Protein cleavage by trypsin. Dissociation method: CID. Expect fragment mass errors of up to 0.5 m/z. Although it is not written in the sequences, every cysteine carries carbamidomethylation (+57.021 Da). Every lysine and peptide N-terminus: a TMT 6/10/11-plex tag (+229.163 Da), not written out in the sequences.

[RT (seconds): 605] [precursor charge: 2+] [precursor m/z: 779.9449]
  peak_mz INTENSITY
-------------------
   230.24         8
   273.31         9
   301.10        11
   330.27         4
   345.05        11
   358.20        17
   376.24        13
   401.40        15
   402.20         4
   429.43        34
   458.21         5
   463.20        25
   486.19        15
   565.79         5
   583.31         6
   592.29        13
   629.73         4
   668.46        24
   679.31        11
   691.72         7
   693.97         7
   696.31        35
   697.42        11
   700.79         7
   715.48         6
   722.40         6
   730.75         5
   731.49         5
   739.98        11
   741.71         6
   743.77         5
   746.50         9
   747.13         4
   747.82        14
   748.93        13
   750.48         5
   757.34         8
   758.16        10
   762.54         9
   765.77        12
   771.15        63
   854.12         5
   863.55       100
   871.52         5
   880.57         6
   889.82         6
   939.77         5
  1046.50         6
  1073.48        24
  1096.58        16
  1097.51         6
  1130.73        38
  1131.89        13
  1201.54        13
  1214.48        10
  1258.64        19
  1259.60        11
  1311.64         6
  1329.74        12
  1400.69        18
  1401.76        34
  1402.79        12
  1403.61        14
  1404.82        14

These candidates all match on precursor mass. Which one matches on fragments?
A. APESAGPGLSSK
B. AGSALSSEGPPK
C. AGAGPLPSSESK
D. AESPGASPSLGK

Best fit: C
Matches among the b and y ions: 6 for A, 6 for B, 19 for C and 6 for D.

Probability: 99%
Labelled peaks: {"a(1)": 273.31, "b(1)": 301.10, "a(2)": 330.27, "b(2)": 358.20, "y(1)": 376.24, "a(3)": 401.40, "b(3)": 429.43, "a(4)": 458.21, "y(2)": 463.20, "b(4)": 486.19, "y(9)++": 565.79, "b(5)": 583.31, "y(3)": 592.29, "y(11)++": 629.73, "y(4)": 679.31, "b(6)": 696.31, "b(6) iso1": 697.42, "precursor-H2O++": 771.15, "y(6)": 863.55, "b(8)": 880.57, "y(8)": 1073.48, "b(10)": 1096.58, "b(10) iso1": 1097.51, "y(9)": 1130.73, "y(9) iso1": 1131.89, "y(10)": 1201.54, "y(11)": 1258.64, "y(11) iso1": 1259.60}